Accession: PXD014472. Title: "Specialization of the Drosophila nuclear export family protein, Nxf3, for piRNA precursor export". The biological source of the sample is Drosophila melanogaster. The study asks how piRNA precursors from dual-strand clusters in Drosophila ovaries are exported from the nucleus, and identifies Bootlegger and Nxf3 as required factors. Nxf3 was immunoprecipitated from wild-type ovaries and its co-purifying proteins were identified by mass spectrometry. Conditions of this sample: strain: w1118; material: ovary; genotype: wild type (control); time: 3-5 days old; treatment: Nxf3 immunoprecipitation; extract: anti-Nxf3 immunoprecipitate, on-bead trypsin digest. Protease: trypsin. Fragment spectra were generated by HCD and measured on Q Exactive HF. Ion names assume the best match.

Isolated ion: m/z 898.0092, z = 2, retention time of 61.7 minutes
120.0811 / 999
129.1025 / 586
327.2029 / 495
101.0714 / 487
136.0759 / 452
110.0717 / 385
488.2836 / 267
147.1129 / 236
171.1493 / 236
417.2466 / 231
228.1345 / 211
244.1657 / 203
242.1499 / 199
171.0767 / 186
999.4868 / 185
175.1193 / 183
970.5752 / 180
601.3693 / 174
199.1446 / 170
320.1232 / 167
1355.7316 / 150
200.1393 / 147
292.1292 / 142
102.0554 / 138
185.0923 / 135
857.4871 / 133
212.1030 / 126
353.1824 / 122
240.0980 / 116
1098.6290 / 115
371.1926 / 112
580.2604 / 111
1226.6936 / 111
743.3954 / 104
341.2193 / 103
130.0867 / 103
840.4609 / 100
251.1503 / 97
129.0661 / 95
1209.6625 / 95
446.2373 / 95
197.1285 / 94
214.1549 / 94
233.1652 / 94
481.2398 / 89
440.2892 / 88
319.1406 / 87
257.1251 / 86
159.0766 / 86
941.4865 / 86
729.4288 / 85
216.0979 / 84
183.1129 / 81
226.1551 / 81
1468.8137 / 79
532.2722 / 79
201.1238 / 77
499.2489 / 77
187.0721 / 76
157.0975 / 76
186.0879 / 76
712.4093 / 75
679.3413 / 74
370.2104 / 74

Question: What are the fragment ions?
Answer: 147.1129: y1 | 417.2466: y4 | 488.2836: y5 | 601.3693: y6 | 729.4288: y7 | 857.4871: y8 | 970.5752: y9 | 1098.6290: y10 | 1226.6936: y11 | 1355.7316: y12 | 1468.8137: y13 | 199.1446: b2 | 327.2029: b3 | 440.2892: b4 | 129.1025: y1-18 | 130.0867: y1-17 | 840.4609: y8-17 | 1209.6625: y11-17 | 171.1493: a2 | 242.1499: int(LAG) | 341.2193: int(VQL) | 353.1824: int(QLE-18) | 370.2104: int(QQL) | 371.1926: int(QLE) | 499.2489: int(QLEQ) | 101.0714: immonium Q | 102.0554: immonium E

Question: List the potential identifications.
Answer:
  VVQLEQQLQQLAGNVK	99%

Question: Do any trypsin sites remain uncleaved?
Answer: None.

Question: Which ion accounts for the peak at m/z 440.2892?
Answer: At m/z 440.2892: b4, corresponding to the first 4 residues (VVQL), charge 1+.

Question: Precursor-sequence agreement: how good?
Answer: The m/z calculates to 898.0072, so the error is +2.2 ppm.

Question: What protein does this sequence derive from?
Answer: Closca (clos, A8DQW8), residues 979 to 994 (other genes whose proteins hold it: 1).